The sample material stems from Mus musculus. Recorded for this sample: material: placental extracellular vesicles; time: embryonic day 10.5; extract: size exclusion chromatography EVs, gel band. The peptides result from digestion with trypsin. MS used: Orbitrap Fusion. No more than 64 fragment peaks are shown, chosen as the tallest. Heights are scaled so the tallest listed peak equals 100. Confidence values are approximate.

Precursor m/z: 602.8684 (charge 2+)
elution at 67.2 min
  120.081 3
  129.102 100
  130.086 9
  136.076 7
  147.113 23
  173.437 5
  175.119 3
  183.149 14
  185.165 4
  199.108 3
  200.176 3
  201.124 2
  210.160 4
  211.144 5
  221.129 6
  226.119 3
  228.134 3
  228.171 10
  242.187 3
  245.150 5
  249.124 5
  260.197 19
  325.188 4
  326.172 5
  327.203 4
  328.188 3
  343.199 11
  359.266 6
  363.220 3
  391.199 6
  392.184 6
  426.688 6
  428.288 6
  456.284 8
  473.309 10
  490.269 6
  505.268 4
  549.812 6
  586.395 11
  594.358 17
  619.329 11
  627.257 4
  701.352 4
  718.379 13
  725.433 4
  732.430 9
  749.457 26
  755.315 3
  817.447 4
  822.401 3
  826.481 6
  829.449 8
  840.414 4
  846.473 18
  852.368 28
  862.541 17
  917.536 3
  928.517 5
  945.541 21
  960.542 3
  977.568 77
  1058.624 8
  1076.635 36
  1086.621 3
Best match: KVDIYLNVLK, firm
Molecular formula: C57H97N13O15
Calculated mass: 1203.7227 Da
Mass error: -0.4 ppm
Intensity explained: 77%
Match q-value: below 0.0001
Measured neutral mass: 1203.722 Da
Stretches of unproven order: none
Peak annotations: 129.10: y1-H2O; 977.57: y8; 1076.64: y9; 749.46: y6; 147.11: y1; 945.54: b8; 260.20: y2; 846.47: b7; 862.54: y7; 594.36: prec-NH3^2; 586.40: y5; 343.20: b3; 473.31: y4; 228.17: b2; 130.09: y1-NH3; 732.43: b6; 456.28: b4; 1058.62: b9; 829.45: b7-NH3; 136.08: Y immonium; 392.18: DIY internal; 359.27: y3; 428.29: a4; 490.27: YLNV internal; 391.20: YLN internal; 928.52: b8-NH3; 326.17: b3-NH3; 211.14: b2-NH3; 210.16: b2-H2O; 505.27: DIYL internal; 327.20: LNV internal; 325.19: b3-H2O; 228.13: LN internal; 200.18: a2; 242.19: y2-H2O; 917.54: a8; 328.19: VDI internal; 960.54: y8-NH3